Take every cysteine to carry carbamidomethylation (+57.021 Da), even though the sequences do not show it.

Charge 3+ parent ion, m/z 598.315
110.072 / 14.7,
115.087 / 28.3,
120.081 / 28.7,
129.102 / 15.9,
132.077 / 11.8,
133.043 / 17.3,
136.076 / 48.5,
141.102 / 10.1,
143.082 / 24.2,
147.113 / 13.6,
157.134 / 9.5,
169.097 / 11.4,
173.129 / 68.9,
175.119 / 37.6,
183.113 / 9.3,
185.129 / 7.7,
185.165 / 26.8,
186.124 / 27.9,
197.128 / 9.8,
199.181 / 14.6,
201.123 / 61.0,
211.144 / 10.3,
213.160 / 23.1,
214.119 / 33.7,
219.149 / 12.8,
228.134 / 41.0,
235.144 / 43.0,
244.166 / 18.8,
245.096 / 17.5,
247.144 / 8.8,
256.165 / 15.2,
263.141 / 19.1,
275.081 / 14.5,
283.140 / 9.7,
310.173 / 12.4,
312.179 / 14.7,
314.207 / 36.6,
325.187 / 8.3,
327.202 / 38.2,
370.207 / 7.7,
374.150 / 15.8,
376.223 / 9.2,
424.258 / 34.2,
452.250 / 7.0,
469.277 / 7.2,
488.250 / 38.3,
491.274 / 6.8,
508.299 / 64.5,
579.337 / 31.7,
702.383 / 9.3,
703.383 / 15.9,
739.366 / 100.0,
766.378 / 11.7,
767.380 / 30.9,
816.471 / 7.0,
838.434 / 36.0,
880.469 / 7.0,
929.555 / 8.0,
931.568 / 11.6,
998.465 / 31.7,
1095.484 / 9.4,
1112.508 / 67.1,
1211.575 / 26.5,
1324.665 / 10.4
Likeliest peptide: AALNVLVNCVCAPVHR
Match probability: 0.99
Modified residues: only the fixed ones; Chemical formula: C76H129N25O21S2; Intensity explained: 41%; Cleavages seen: 13 of 15; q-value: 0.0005
Fragment ions:
| m/z | ion |
|---|---|
| 110.072 | imm H |
| 115.087 | a2 |
| 133.043 | imm C(cam) |
| 143.082 | b2 |
| 175.119 | y1 |
| 256.165 | b3 |
| 312.179 | y2 |
| 327.202 | int. LNV |
| 370.207 | b4 |
| 374.150 | int. VNC |
| 452.250 | b5-NH3 |
| 469.277 | b5 |
| 491.274 | y4-NH3 |
| 508.299 | y4 |
| 579.337 | y5 |
| 739.366 | y6 |
| 838.434 | y7 |
| 998.465 | y8 |
| 1095.484 | y9-NH3 |
| 1112.508 | y9 |
| 1211.575 | y10 |
| 1324.665 | y11 |

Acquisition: Species listed for the study: Spodoptera frugiperda and Trichoplusia ni. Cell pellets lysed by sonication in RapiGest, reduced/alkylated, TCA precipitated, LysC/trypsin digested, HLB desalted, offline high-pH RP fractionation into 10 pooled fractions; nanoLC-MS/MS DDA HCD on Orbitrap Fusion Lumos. The sample: strain: Sf21; material: cells; extract: tryptic peptides, high pH reversed-phase prefractionated; method: MaxQuant Andromeda peak list, HCD FTMS. Protease: trypsin. Fragment m/z values are singly charged equivalents where a charge could be assigned, and as recorded otherwise.